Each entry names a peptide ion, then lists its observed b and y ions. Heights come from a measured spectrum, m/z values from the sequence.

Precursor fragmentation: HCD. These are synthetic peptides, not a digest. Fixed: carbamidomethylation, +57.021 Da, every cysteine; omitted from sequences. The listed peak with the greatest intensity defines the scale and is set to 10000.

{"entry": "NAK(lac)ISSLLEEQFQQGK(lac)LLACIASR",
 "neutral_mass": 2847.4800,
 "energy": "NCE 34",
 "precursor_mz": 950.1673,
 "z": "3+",
 "data": [[175.119, 5396, "y1"], [262.151, 2056, "y2"], [333.188, 3779, "y3"], [386.203, 10000, "b3"], [446.272, 1361, "y4"], [499.287, 1808, "b4"], [786.436, 1226, "b7"], [1160.646, 1803, "y10"]]}

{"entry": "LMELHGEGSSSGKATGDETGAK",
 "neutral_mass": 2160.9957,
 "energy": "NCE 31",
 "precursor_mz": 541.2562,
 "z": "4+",
 "data": [[147.113, 4390, "y1"], [245.132, 1102, "b2"], [275.171, 919, "y3"], [312.662, 244, "b5(2+)"], [339.159, 728, "y7(2+)"], [374.174, 1014, "b3"], [376.219, 2595, "y4"], [389.682, 634, "y8(2+)"], [425.201, 532, "y9(2+)"], [434.205, 380, "b8(2+)"], [438.543, 972, "b13(3+)"], [462.222, 182, "b14(3+)"], [489.249, 2307, "y10(2+)"], [505.262, 3020, "y5"], [517.759, 1041, "y11(2+)"], [521.237, 2028, "b10(2+)"], [553.254, 500, "b17(3+)"], [559.255, 8418, "y18(3+)"], [561.275, 941, "y12(2+)"], [596.950, 707, "y19(3+)"], [604.791, 1814, "y13(2+)"], [620.289, 165, "y6"], [639.964, 3254, "y20(3+)"], [648.307, 525, "y14(2+)"], [676.818, 2830, "y15(2+)"], [677.310, 6636, "y7"], [683.644, 7422, "y21(3+)"], [741.339, 1110, "y16(2+)"], [769.850, 10000, "y17(2+)"], [771.865, 145, "b16(2+)"], [778.358, 5654, "y8"], [810.381, 106, "b7"], [829.378, 1129, "b17(2+)"], [838.380, 2598, "y18(2+)"], [849.395, 4507, "y9"], [867.403, 994, "b8"], [894.922, 786, "y19(2+)"], [944.423, 238, "b19(2+)"], [959.443, 1039, "y20(2+)"], [977.490, 379, "y10"], [1034.511, 417, "y11"], [1208.575, 81, "y13"], [1295.607, 153, "y14"], [1538.693, 100, "y17"]]}

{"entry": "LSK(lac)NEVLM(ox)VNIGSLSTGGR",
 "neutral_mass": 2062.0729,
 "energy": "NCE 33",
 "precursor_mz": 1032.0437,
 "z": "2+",
 "data": [[175.119, 7617, "y1"], [201.123, 2114, "b2"], [390.210, 2130, "y4"], [477.242, 4160, "y5"], [734.379, 10000, "y8"], [847.463, 2605, "y9"], [961.506, 9907, "y10"], [1060.575, 9399, "y11"], [1102.581, 6362, "b9"], [1207.610, 8032, "y12"], [1320.694, 5630, "y13"]]}

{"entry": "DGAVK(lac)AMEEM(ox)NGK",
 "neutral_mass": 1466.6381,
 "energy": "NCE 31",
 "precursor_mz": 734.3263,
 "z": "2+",
 "data": [[147.113, 5083, "y1"], [173.056, 3857, "b2"], [204.134, 4329, "y2"], [244.093, 10000, "b3"], [343.161, 5884, "b4"], [465.213, 2015, "y4"], [502.224, 1354, "b9(2+)"], [543.277, 1155, "b5"], [594.255, 1266, "y5"], [614.314, 3083, "b6"], [723.298, 2073, "y6"], [854.338, 1528, "y7"], [925.375, 3459, "y8"]]}

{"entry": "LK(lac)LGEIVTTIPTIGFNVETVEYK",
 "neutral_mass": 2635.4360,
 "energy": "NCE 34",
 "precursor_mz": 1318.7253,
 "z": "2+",
 "data": [[147.113, 2373, "y1"], [310.176, 2708, "y2"], [314.207, 10000, "b2"], [427.292, 4365, "b3"], [613.356, 3928, "b5"], [867.446, 1907, "y7"], [1185.579, 2661, "y10"], [1496.763, 7163, "y13"]]}